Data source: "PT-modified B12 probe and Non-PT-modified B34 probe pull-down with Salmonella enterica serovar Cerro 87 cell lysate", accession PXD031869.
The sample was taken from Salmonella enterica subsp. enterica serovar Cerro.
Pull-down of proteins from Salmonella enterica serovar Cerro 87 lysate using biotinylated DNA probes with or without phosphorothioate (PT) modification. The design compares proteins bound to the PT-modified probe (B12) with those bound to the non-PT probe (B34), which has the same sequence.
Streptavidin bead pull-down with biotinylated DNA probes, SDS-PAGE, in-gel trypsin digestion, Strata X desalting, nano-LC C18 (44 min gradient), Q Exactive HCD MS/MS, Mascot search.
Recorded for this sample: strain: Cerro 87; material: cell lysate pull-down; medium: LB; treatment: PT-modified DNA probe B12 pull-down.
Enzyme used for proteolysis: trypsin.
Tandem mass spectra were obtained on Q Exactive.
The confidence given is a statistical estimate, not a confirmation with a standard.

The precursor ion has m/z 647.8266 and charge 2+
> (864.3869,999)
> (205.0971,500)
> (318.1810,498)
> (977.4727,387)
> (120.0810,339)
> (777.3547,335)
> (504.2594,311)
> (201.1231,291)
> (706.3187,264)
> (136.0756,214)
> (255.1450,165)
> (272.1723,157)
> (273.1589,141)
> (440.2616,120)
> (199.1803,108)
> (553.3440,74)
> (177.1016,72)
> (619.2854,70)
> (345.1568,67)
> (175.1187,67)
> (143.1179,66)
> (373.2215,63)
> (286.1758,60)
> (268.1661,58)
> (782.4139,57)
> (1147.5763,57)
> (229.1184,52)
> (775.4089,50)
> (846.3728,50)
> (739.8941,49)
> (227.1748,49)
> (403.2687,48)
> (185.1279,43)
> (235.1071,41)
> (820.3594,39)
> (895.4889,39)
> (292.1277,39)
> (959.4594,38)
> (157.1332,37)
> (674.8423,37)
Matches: {"FGLLSASDMTPR": "confident, 99%"}
Mods: none | Chemical formula: C56H91N15O18S | Error: -0.1 ppm | Intensity explained: 78% | Bonds covered: 11 of 11 | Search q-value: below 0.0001 | Observed mass: 1293.639 Da | Residues the ladder does not order: none
Peak assignments:
864.3869 y8
205.0971 b2
318.1810 b3
977.4727 y9
120.0810 F immonium
777.3547 y7
504.2594 y4
201.1231 int LS
706.3187 y6
255.1450 y2-NH3
272.1723 y2
199.1803 int LL-CO
177.1016 a2
619.2854 y5
175.1187 y1
373.2215 y3
1147.5763 y11
846.3728 y8-H2O
227.1748 int LL
959.4594 y9-H2O
Looks chimeric with: LATLLNDIPPAR, 2+, precursor 647.38. Ions: b2 185.1279, b3 286.1758, y4 440.2616, y5 553.3440, y7 782.4139